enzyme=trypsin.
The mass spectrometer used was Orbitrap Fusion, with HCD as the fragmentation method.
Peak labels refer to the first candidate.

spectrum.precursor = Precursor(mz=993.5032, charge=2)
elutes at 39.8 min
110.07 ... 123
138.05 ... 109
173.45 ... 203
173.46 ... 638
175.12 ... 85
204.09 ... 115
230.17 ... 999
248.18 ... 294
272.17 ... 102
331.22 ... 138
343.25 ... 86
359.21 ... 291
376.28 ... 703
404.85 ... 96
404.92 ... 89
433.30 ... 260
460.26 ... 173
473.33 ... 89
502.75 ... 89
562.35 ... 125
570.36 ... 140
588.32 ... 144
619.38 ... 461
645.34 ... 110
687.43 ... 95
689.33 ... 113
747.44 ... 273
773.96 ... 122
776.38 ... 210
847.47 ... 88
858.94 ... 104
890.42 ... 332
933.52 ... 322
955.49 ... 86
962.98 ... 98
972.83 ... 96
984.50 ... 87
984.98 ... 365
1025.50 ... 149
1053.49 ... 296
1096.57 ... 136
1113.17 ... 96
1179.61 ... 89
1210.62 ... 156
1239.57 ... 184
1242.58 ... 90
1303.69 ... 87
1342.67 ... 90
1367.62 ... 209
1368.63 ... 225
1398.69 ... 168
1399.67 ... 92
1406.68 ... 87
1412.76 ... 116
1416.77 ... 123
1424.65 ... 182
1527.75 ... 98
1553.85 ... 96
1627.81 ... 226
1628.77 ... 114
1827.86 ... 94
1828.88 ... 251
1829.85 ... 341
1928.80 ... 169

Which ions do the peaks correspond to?
* 376.28 = y1 +K[TMT6plex]
* 562.35 = y2 +W
* 619.38 = y3 +G
* 747.44 = y4 +Q
* 933.52 = y5 +W
* 1096.57 = y6 +Y
* 1210.62 = y7 +N
* 1398.69 = y9 +GM
* 359.21 = b1 +[TMT6plex]-E
* 460.26 = b2 +T
* 588.32 = b3 +Q
* 645.34 = b4 +G
* 776.38 = b5 +M
* 890.42 = b6 +N
* 1053.49 = b7 +Y
* 1239.57 = b8 +W
* 1367.62 = b9 +Q
* 1424.65 = b10 +G
* 331.22 = a1
* 1025.50 = a7
* 984.50 = p-H2O^2
* 984.98 = p-NH3^2
* 230.17 = intact tag
* 1368.63 = b9+i

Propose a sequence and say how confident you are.
1. [TMT6plex]-ETQGMNYWQGWK[TMT6plex] (very high)